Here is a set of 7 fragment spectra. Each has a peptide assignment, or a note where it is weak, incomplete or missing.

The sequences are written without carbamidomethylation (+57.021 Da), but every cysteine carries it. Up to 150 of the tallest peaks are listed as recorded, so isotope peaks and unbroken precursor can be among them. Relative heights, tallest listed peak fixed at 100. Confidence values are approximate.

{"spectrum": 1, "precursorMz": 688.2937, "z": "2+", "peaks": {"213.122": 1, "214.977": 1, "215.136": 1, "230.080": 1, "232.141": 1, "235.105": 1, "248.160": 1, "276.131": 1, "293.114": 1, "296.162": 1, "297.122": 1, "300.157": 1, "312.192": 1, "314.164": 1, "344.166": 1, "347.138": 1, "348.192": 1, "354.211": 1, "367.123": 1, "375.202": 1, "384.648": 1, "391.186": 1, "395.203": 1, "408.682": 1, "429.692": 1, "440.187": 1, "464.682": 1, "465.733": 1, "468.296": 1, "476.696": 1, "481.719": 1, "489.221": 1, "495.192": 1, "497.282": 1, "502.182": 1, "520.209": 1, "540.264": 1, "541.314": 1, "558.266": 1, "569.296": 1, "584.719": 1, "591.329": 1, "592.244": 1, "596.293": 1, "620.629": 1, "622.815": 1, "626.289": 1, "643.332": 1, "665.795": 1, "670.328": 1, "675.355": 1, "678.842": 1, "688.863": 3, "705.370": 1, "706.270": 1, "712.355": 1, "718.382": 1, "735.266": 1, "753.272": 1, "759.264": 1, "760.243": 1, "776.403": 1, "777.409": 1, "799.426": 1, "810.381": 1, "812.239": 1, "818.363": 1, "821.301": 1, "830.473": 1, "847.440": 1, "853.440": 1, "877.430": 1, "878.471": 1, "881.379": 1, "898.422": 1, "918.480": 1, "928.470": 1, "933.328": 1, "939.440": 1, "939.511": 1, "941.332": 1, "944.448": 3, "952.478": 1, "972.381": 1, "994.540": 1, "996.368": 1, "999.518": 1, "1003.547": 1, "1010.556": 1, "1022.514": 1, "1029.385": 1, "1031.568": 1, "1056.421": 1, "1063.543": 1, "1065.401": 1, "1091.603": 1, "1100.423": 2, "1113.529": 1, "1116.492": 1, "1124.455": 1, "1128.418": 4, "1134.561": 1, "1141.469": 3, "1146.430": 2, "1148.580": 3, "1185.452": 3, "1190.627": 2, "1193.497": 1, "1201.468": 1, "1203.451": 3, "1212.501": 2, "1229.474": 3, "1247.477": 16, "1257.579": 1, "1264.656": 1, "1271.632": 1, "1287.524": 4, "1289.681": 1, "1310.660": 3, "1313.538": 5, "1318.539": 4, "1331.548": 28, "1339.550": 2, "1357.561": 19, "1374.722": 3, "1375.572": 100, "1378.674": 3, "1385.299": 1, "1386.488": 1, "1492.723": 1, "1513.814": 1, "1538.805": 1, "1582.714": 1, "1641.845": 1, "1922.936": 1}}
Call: YALYDATYETK + a potassium ion in place of a proton (+37.956 Da) (site open)
Match confidence: 0.40
Competing matches: something else 0.60
Precursor neutral mass: 1374.573 Da
Marked peaks: b(2) (235.105), y(2) (248.160), b(3) (348.192), y(4) (540.264), y(6) (712.355), b(6) (735.266), a(9) (1100.423), y(9)-NH3 (1124.455), b(9) (1128.418), y(9) (1141.469), a(10) (1201.468), y(10) (1212.501), b(10) (1229.474), parent (1375.572)

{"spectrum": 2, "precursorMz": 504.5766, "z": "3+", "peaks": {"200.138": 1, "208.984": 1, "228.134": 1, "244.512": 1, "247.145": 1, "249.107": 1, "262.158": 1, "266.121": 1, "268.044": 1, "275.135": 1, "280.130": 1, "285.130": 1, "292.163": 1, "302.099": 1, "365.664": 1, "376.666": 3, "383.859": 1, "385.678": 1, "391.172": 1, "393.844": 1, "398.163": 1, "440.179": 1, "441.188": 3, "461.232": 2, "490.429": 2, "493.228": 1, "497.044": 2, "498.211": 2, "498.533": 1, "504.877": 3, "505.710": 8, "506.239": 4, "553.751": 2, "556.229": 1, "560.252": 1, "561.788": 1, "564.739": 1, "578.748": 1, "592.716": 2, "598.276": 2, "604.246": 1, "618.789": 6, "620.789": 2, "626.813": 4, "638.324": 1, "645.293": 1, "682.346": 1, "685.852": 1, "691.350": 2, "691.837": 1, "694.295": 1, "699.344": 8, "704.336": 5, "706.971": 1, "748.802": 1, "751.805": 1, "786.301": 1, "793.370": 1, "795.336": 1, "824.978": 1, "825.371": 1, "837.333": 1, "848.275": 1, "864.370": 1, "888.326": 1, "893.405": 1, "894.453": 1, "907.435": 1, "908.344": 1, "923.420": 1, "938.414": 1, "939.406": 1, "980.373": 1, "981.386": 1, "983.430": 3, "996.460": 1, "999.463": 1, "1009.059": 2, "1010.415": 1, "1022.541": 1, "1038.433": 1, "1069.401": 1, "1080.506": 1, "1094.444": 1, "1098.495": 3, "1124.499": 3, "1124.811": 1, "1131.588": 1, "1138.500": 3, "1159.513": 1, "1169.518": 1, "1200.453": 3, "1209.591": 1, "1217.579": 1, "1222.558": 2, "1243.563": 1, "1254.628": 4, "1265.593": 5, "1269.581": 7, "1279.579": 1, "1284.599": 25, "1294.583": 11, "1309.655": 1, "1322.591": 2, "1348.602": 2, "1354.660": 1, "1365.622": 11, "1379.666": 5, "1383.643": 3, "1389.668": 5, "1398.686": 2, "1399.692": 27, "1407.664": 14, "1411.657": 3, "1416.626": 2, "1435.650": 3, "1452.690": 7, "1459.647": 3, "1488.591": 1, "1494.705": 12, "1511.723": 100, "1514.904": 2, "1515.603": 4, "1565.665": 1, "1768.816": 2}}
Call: unassigned
Precursor neutral mass: 1510.708 Da

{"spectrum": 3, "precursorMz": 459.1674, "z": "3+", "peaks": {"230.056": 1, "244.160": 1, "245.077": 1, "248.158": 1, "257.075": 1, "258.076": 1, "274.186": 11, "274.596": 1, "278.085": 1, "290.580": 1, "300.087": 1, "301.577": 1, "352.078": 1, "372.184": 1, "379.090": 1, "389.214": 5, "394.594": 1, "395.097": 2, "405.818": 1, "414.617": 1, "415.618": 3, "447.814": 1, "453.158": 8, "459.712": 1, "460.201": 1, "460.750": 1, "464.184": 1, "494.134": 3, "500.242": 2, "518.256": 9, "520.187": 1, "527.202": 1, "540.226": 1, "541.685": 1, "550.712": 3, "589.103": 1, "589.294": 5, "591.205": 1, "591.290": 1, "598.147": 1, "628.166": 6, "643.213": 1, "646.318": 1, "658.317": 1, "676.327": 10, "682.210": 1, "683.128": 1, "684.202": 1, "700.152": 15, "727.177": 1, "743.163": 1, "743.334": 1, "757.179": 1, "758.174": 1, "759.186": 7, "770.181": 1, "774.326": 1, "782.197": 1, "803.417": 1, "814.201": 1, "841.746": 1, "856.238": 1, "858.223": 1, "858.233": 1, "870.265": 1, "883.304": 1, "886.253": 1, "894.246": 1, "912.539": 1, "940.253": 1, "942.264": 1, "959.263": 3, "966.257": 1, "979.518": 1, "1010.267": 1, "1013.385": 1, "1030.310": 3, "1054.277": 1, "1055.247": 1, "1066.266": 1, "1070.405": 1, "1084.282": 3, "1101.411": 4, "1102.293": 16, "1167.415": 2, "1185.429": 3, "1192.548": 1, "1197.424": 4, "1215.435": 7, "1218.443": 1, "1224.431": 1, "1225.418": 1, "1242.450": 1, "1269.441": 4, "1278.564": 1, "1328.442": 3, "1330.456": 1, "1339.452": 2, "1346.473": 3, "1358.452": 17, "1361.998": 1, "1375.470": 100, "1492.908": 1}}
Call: CDSSPDSAEDVR with a potassium ion in place of a proton (+37.956 Da) (unlocalised)
Match confidence: 0.90
Precursor neutral mass: 1374.480 Da
Marked peaks: y(2) (274.186), y(3)-NH3 (372.184), y(3) (389.214), y(11)+++ (405.818), parent-H2O+++ (453.158), y(4)-H2O (500.242), y(4) (518.256), y(10)++ (550.712), y(5) (589.294), y(6)-H2O (658.317), y(6) (676.327), b(6) (700.152), b(8) (858.223), y(9) (1013.385), b(10)-H2O (1084.282), b(10) (1102.293), y(11)-H2O (1197.424), y(11) (1215.435), parent (1375.470)

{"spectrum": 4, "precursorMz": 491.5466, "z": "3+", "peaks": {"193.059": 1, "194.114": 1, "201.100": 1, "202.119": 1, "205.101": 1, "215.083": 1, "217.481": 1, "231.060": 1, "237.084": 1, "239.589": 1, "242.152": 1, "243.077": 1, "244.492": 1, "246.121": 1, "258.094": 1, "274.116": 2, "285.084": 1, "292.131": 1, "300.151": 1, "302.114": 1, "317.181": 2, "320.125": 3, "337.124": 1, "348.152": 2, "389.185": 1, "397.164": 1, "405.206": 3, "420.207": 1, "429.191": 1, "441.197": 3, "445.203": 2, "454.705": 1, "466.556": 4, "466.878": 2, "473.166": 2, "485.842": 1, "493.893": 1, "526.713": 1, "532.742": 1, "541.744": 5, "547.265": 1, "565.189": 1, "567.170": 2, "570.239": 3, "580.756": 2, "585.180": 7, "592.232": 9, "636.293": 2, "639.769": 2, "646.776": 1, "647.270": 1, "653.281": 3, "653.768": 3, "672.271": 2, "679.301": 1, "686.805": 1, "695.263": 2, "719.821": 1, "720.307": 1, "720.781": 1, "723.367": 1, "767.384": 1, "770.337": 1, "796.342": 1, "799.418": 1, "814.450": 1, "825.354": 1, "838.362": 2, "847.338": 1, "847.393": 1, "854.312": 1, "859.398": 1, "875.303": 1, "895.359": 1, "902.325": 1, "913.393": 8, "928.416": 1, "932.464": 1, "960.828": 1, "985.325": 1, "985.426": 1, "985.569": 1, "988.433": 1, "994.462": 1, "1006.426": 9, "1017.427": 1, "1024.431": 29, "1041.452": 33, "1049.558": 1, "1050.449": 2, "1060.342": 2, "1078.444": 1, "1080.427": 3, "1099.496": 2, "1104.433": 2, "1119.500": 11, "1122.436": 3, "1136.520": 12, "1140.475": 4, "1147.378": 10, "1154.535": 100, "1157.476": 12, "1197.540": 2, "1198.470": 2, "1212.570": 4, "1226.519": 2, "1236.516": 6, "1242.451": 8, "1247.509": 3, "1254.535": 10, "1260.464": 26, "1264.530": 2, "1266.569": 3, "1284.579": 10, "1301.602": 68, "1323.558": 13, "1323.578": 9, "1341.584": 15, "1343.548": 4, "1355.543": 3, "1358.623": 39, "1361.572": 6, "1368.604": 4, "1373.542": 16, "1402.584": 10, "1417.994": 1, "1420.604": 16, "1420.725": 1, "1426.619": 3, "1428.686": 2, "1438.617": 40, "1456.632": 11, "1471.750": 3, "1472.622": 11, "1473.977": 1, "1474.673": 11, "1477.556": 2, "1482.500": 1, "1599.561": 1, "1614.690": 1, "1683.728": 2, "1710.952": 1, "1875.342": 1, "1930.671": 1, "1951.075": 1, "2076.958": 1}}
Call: VLISDSLDPCCR and a potassium ion in place of a proton (+37.956 Da), position not fixed by the fragments
Match confidence: 0.40
Competing matches: something else 0.60
Precursor neutral mass: 1471.618 Da
Marked peaks: y(7)++ (473.166), y(9)-H2O++ (565.189), y(4) (592.232), y(8) (1060.342), y(9) (1147.378), y(10)-H2O (1242.451), y(10) (1260.464), y(11)-H2O (1355.543), y(11) (1373.542), parent (1472.622)

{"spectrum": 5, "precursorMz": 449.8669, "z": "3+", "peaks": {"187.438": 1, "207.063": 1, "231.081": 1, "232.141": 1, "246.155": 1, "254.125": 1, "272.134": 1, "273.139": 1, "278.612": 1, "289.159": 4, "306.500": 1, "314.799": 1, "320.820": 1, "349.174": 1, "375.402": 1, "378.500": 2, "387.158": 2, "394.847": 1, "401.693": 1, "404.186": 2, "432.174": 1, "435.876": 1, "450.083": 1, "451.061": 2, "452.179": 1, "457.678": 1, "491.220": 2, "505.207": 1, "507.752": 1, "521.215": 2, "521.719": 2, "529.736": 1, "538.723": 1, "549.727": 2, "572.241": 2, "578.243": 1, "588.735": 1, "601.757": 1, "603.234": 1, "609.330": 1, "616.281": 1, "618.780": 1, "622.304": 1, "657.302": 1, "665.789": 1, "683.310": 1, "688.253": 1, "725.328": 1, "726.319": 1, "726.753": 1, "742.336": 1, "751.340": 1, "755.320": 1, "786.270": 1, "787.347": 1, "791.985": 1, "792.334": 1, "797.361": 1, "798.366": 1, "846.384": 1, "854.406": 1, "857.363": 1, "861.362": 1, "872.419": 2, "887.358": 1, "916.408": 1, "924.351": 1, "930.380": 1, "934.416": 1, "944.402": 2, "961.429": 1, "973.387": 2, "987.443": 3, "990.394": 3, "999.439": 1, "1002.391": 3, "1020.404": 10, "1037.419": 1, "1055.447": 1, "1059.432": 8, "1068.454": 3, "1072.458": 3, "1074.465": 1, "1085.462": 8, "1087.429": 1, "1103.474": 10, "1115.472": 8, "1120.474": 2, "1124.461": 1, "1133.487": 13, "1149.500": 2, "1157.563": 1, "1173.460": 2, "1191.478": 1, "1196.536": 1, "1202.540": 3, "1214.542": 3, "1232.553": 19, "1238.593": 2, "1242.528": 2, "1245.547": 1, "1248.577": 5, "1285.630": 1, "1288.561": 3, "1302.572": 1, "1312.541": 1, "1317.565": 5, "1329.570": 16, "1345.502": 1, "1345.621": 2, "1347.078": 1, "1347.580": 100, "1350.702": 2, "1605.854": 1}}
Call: unknown
Precursor neutral mass: 1346.579 Da

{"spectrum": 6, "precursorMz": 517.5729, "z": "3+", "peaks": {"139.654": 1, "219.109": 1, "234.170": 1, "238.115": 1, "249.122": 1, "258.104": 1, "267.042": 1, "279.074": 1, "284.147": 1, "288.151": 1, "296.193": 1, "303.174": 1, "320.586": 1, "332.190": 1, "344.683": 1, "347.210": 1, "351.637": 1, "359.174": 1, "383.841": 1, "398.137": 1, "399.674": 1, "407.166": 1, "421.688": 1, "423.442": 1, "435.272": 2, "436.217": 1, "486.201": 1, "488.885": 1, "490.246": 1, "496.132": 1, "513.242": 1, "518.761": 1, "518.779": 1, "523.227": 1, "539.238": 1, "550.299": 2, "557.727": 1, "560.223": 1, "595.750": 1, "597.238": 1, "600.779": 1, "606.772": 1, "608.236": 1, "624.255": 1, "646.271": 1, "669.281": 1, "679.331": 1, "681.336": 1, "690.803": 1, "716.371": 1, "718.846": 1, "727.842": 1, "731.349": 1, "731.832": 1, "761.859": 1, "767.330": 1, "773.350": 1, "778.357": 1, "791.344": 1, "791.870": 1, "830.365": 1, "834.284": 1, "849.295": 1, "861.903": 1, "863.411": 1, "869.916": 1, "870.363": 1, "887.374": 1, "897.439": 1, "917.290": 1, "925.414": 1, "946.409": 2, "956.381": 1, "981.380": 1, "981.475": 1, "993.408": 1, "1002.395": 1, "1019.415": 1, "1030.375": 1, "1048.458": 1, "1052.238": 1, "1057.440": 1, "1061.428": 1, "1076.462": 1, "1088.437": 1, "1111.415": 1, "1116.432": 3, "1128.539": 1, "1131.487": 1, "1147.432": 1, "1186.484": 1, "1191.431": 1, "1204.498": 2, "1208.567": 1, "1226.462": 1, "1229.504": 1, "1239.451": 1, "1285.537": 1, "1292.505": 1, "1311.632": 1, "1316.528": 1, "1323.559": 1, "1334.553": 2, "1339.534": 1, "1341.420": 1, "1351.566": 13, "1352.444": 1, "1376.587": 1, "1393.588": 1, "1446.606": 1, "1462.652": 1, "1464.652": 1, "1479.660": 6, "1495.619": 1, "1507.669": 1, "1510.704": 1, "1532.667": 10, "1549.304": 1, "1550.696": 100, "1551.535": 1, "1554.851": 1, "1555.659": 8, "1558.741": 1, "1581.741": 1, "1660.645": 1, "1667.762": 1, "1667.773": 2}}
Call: AKFEELNMDLFR plus a calcium ion in place of two protons (+37.947 Da), site not determined
Match confidence: 0.90
Organism: Homo sapiens
Precursor neutral mass: 1549.697 Da
Marked peaks: b(3) (347.210), internal LNM (359.174), y(3) (435.272), y(4) (550.299), y(5) (681.336), y(6)-NH3 (778.357), b(7) (870.363), a(9) (1088.437), b(9) (1116.432), y(9)-H2O (1186.484), y(9) (1204.498), b(10) (1229.504), y(10)-NH3 (1334.553), y(10) (1351.566), b(11) (1376.587), y(11) (1479.660), parent (1550.696)

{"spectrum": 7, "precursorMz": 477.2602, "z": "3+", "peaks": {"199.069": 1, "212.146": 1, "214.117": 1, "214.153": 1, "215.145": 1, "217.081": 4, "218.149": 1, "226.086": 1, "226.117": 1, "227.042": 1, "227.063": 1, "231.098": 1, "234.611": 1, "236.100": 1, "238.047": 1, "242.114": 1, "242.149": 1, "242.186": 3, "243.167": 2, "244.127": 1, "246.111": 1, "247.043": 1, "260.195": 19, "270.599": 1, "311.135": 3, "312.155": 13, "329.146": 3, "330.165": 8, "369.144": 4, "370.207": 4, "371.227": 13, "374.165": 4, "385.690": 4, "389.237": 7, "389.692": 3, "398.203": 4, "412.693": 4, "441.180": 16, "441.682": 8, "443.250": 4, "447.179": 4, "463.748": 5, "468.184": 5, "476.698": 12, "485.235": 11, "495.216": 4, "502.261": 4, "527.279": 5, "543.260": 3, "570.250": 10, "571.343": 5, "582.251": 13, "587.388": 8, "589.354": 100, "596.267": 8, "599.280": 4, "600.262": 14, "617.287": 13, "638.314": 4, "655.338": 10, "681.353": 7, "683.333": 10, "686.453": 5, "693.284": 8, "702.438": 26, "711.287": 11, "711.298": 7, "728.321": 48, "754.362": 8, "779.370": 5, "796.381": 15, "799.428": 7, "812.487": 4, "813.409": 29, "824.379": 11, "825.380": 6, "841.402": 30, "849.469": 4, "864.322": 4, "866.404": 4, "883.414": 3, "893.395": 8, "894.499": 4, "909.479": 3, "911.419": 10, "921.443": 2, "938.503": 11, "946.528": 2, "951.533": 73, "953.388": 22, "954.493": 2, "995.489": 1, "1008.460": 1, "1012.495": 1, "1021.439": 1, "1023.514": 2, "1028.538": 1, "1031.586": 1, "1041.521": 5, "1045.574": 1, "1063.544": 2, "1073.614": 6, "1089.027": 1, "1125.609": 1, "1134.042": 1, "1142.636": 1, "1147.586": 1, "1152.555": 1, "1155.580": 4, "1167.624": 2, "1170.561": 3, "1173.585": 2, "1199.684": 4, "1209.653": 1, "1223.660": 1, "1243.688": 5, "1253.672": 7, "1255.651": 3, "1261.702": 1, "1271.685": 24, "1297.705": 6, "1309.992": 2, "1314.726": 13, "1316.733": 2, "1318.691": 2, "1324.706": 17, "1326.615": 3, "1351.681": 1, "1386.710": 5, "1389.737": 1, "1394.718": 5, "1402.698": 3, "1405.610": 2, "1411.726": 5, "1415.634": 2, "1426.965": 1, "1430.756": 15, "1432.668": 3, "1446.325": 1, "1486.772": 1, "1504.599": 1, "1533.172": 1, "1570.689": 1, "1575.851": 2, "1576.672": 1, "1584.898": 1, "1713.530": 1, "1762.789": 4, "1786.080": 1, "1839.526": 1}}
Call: DAT(-h2o)SKDQLISELK
Match confidence: 0.45
Competing matches: DATS(-h2o)KDQLISELK 0.25; D(-h2o)ATSKDQLISELK 0.15; something else 0.15
Organism: Homo sapiens
Precursor neutral mass: 1428.759 Da
Marked peaks, taking the likeliest candidate: b(5)-NH3++ (234.611), a(3) (242.114), y(2)-H2O (242.186), y(2)-NH3 (243.167), y(2) (260.195), internal ISE-H2O (312.155), internal ISE (330.165), internal AT(-h2o)SK (370.207), y(3)-H2O (371.227), y(3) (389.237), b(8)-NH3++ (412.693), internal LISE (443.250), b(5) (485.235), y(5)-H2O (571.343), b(6)-H2O (582.251), y(5) (589.354), b(6) (600.262), y(6) (702.438), b(7)-NH3 (711.298), b(7) (728.321), y(7)-H2O (812.487), a(8) (813.409), b(8)-NH3 (824.379), b(8)-NH3 M+1 (825.380), b(8) (841.402), b(9) (954.493), b(10)-H2O (1023.514), b(10) (1041.521), y(9) (1073.614), y(10)-H2O (1142.636), b(11)-H2O (1152.555), b(11) (1170.561), y(11) (1243.688), y(12)-NH3 (1297.705), y(12) (1314.726)

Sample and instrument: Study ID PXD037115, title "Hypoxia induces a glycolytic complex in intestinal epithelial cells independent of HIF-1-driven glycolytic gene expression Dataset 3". The sample under study is from Homo sapiens. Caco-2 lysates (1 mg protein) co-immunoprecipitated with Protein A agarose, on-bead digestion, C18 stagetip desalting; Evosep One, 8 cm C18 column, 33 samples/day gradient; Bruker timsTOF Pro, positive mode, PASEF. The proteins had been digested by trypsin. Peaks come from MaxQuant's processed lists, in which most multiply charged fragments are given as 1+.